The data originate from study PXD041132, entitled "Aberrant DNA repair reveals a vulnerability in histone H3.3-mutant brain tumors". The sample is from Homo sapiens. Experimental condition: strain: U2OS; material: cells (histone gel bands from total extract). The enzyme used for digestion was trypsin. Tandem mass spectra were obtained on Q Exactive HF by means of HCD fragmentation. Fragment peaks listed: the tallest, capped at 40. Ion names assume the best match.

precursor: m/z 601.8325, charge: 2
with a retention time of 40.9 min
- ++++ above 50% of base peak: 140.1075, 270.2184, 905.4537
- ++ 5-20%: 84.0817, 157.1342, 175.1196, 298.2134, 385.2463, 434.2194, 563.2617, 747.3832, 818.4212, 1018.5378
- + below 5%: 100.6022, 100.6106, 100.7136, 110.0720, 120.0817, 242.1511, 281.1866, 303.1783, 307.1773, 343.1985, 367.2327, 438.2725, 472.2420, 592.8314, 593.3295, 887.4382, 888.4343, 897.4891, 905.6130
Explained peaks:
175.1196: y1
303.1783: y2
434.2194: y3
563.2617: y4
747.3832: y5
818.4212: y6
905.4537: y7
1018.5378: y8
298.2134: b2
385.2463: b3
887.4382: y7-H2O
888.4343: y7-NH3
281.1866: b2-NH3
367.2327: b3-H2O
438.2725: b4-H2O
157.1342: a1
270.2184: a2
592.8314: parent-H2O++
343.1985: SAK(prop) internal
472.2420: SAK(prop)E internal
593.3295: parent-H2O++ isotope
Peptide: K(prop)ISAK(prop)EMQR
Chance of being right: 85%
Runners-up: none in contention
Mods: propionylation on K1 and propionylation on K5; Calculated monoisotopic mass: 1201.6489 Da; Matched intensity: 77%; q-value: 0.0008; Source protein: 45 kDa calcium-binding protein (SDF4, Q9BRK5); Position in protein: 117-125; Organism: Homo sapiens; Observed mass: 1201.650 Da